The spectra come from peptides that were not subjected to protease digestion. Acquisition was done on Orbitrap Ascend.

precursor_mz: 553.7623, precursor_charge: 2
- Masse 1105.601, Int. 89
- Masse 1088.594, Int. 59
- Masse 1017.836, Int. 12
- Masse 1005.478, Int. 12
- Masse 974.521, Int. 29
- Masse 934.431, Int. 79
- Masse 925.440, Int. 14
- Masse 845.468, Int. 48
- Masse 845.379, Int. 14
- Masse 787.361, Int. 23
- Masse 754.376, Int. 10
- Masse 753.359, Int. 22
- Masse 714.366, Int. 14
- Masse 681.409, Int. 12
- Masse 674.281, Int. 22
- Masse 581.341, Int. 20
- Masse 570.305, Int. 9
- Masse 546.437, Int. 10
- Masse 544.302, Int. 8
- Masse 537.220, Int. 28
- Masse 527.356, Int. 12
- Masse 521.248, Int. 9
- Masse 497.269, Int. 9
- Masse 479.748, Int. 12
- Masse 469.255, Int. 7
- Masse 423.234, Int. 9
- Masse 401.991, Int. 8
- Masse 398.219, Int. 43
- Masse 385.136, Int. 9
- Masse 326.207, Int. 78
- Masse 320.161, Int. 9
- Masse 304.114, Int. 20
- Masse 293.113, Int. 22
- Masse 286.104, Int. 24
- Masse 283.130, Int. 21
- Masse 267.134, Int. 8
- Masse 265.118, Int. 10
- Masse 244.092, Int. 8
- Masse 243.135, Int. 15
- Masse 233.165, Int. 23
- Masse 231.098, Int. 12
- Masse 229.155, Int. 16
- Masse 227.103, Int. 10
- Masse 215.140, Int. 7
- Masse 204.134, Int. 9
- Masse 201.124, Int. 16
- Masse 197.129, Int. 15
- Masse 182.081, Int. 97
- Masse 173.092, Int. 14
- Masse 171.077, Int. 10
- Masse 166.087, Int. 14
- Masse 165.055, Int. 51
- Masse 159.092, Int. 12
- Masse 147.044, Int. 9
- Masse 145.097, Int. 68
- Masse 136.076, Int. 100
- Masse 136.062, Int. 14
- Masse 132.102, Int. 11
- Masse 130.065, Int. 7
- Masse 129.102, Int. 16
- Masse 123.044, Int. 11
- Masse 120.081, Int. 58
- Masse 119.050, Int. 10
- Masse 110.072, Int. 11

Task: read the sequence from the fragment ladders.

The precursor at m/z 553.7623, charge 2+, has a neutral mass of 1105.510 Da.

Take water plus a proton (19.018) as the start and read the y series from the C-terminus:
y1 182.081: +163.063 = Y
y(n) 537.220: +355.139 = residues left unassigned
y(n) 674.281: +137.061 = H
y(n) 787.361: +113.080 = L/I
y(n) 934.431: +147.070 = F
y(n) 1005.478: +71.047 = A
Beyond the last y ion, up to the whole peptide (MH+): 101.04 = T

b series, read from the N-terminus, beginning at a proton (1.007):
b2 173.092: +172.085 = a gap that fits A + T (order open)
b3 320.161: +147.069 = F
b5 570.305: +250.144 = a gap that fits H + L/I (order open)
b(n) 925.440: +355.135 = residues left unassigned
Last b ion to whole peptide (MH+, less water): 163.07 = Y

The steps fix TAFLH(355.135 Da)Y, where a mass stands for residues that they leave open. L is written for L/I.

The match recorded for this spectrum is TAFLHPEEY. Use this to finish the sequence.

- PEE: calculated 355.138, observed 355.135
The peptide's calculated mass is 1105.508 Da.

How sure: secure
Assigned peaks: 136.076 Y immonium, 182.081 y1, 934.431 y7, 145.097 a2, 120.081 F immonium, 398.219 int(FLH), 537.220 y4, 787.361 y6, 674.281 y5, 293.113 y2-H2O, 173.092 b2, 925.440 b8, 1005.478 y8, 110.072 H immonium, 320.161 b3, 570.305 b5, 469.255 int(AFLH)